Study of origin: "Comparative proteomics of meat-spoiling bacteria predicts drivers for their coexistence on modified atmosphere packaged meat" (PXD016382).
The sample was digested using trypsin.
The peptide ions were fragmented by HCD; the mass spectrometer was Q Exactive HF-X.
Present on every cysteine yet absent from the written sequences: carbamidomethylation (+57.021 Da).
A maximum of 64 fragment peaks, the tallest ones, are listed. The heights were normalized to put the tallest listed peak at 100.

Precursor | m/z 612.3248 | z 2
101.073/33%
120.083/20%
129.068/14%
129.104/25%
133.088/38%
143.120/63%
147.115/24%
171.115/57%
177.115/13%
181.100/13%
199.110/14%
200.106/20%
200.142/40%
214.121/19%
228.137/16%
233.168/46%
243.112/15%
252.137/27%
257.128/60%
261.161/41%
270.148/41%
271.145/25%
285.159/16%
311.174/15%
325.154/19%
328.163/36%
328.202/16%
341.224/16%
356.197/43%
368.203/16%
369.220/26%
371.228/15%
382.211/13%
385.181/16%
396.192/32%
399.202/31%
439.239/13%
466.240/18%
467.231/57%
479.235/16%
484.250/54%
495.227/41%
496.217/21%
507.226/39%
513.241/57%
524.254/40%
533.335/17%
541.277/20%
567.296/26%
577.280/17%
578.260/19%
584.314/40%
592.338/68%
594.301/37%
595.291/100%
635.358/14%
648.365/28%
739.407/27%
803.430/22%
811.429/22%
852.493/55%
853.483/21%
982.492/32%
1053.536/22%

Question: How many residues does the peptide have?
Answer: Residues: 12.

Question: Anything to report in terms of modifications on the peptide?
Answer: Yes. Modification list: deamidation on N7.

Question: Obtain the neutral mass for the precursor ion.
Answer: 1222.635 Da, i.e. (m/z − 1.00728) × 2.

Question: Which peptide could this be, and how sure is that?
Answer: GLAGNYN[Deamidated]SSVIK (confidence 0.98)

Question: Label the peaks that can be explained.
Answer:
y1-H2O: 129.104
a2: 143.120
y1: 147.115
b2: 171.115
b5-NH3: 396.192
y5: 533.335
y6: 648.365
y7: 811.429
y9: 982.492
y10: 1053.536

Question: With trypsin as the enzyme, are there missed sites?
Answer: Count: 0.